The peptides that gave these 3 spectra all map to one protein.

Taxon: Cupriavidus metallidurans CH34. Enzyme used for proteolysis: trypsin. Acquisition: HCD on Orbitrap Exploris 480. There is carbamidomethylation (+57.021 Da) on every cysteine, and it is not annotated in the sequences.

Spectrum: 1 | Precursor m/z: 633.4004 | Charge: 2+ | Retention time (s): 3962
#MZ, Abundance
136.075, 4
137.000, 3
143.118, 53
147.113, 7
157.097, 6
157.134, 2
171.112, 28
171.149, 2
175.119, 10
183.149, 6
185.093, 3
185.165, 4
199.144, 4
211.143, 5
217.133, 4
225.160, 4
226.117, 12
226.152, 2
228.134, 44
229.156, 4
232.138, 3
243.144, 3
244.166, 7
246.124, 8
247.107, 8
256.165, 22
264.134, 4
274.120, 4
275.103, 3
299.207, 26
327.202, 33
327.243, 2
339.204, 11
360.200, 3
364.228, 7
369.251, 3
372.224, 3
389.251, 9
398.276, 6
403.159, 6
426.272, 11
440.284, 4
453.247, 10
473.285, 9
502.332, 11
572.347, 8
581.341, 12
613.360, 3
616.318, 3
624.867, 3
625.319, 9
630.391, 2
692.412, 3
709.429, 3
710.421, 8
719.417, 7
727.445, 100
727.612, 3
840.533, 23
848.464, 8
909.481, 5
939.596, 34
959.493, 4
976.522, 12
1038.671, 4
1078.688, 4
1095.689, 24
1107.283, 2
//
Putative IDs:
  AVGVVIPQLNKK (prob. 99%)
Ion assignments: 147.113 = y1 | 389.251 = y3 | 502.332 = y4 | 630.391 = y5 | 727.445 = y6 | 364.228 = y6^2 | 840.533 = y7 | 939.596 = y8 | 1038.671 = y9 | 1095.689 = y10 | 171.112 = b2 | 228.134 = b3 | 327.202 = b4 | 426.272 = b5 | 372.224 = y3-NH3 | 613.360 = y5-NH3 | 710.421 = y6-NH3 | 143.118 = a2 | 299.207 = a4 | 398.276 = a5 | 157.097 = int VG | 171.149 = int VV-CO | 183.149 = int IP-CO | 199.144 = int VV | 211.143 = int IP | 226.117 = int PQ | 243.144 = int NK | 256.165 = int VGV | 339.204 = int IPQ | 369.251 = int GVVI | 453.247 = int PQLN | 581.341 = int PQLNK

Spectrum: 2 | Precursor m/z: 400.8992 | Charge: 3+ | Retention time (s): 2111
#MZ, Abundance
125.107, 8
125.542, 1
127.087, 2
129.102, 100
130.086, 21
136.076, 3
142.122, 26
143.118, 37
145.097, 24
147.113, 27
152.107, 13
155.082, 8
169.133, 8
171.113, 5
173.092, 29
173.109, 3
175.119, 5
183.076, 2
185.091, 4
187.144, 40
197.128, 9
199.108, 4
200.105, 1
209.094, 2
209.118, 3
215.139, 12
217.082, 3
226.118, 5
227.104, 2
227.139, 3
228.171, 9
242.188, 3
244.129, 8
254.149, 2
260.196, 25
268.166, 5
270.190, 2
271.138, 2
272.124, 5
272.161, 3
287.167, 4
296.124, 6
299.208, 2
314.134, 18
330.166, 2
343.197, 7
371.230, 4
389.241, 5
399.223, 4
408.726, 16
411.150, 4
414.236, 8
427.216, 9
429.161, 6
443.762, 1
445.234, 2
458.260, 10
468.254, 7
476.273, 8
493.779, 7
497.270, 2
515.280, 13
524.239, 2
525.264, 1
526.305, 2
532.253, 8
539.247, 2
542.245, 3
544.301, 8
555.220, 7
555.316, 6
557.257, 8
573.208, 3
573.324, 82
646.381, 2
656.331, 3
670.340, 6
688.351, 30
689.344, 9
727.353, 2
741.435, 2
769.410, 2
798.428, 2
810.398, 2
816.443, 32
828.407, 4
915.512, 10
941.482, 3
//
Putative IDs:
  LTAVKDPSELK (prob. 99%)
Ion assignments: 147.113 = y1 | 260.196 = y2 | 389.241 = y3 | 476.273 = y4 | 573.324 = y5 | 287.167 = y5^2 | 688.351 = y6 | 816.443 = y7 | 408.726 = y7^2 | 915.512 = y8 | 458.260 = y8^2 | 493.779 = y9^2 | 544.301 = y10^2 | 215.139 = b2 | 129.102 = y1-H2O | 130.086 = y1-NH3 | 242.188 = y2-H2O | 371.230 = y3-H2O | 555.316 = y5-H2O | 670.340 = y6-H2O | 798.428 = y7-H2O | 197.128 = b2-H2O | 268.166 = b3-H2O | 187.144 = a2 | 143.118 = int AV-CO | 145.097 = int TA-CO | 155.082 = int TA-H2O | 171.113 = int AV | 173.092 = int TA | 185.091 = int PS | 217.082 = int SE | 228.171 = int VK | 244.129 = int KD | 254.149 = int TAV-H2O | 272.161 = int TAV | 296.124 = int PSE-H2O | 299.208 = int AVK | 314.134 = int PSE | 330.166 = int SEL | 343.197 = int VKD | 414.236 = int AVKD | 427.216 = int PSEL | 429.161 = int DPSE

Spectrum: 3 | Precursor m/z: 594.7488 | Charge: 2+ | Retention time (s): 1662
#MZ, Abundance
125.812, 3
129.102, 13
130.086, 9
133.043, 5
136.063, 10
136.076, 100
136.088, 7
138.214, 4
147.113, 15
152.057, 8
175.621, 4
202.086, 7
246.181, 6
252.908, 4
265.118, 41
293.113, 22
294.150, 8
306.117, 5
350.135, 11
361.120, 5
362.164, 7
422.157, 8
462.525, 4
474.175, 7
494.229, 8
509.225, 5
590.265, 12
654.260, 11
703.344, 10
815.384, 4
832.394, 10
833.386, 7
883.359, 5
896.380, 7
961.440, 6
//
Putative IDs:
  YEEICAEM[Oxidation]K (prob. 99%)
Ion assignments: 147.113 = y1 | 294.150 = y2 | 494.229 = y4 | 654.260 = y5 | 896.380 = y7 | 293.113 = b2 | 422.157 = b3 | 129.102 = y1-H2O | 130.086 = y1-NH3 | 590.265 = y5-CH4SO | 703.344 = y6-CH4SO | 265.118 = a2 | 361.120 = int CAE | 133.043 = immonium C(cam) | 136.076 = immonium Y

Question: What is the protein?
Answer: Glyceraldehyde-3-phosphate dehydrogenase (cbbG2, Q1LJ24).

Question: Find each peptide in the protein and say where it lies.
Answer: LTAVKDPSELK (75-85), AVGVVIPQLNKK (215-226), YEEICAEMK (254-262).

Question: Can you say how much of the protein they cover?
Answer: Coverage = 32/332 residues = 10%.